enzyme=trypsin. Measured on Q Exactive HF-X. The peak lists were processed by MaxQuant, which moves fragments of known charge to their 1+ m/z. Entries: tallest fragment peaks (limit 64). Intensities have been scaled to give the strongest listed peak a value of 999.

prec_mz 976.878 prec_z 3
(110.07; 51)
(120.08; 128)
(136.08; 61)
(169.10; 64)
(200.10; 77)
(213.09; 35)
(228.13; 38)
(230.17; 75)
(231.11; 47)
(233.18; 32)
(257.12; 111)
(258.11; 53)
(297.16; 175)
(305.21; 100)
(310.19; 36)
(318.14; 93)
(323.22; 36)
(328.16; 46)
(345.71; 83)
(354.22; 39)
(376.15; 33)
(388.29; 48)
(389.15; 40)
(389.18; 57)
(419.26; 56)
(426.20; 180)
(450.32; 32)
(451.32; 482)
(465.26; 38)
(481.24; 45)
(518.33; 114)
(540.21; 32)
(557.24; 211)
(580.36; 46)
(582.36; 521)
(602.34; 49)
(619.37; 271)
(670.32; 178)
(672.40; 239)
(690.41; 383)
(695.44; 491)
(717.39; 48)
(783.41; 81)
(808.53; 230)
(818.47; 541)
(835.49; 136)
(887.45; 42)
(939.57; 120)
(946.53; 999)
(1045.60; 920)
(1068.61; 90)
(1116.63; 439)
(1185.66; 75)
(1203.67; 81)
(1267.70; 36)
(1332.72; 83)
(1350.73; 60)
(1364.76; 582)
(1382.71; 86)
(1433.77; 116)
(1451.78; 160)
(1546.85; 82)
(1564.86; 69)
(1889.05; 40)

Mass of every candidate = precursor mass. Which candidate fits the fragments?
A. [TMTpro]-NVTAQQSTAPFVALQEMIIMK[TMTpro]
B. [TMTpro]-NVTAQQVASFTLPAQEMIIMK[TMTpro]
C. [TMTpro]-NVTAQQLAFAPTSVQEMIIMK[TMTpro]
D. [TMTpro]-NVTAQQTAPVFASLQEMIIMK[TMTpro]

[TMTpro]-NVTAQQVASFTLPAQEMIIMK[TMTpro], candidate B. b and y ions matched: 12 for A, 20 for B, 13 for C and 12 for D.

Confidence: confident
Fragment matches: [(946.53, "b(6)"), (1045.60, "b(7)"), (1364.76, "y(9)"), (818.47, "b(5)"), (582.36, "y(2)"), (695.44, "y(3)"), (451.32, "y(1)"), (1116.63, "b(8)"), (690.41, "b(4)"), (619.37, "b(3)"), (672.40, "b(4)-H2O"), (808.53, "y(4)"), (557.24, "int PAQEM"), (426.20, "int PAQE"), (670.32, "int PAQEMI"), (297.16, "int PAQ"), (1451.78, "b(11)"), (120.08, "imm(F)"), (939.57, "y(5)"), (1433.77, "b(11)-H2O"), (518.33, "b(2)"), (257.12, "int QQ"), (305.21, "intact tag"), (1068.61, "y(6)"), (1332.72, "b(10)-H2O"), (1546.85, "b(12)-H2O"), (1203.67, "b(9)"), (200.10, "int AQ"), (1185.66, "b(9)-H2O"), (1564.86, "b(12)"), (169.10, "int PA"), (1350.73, "b(10)"), (419.26, "b(1)"), (258.11, "int QE"), (328.16, "int AQQ"), (389.15, "int QEM"), (228.13, "int QV"), (1267.70, "y(8)")]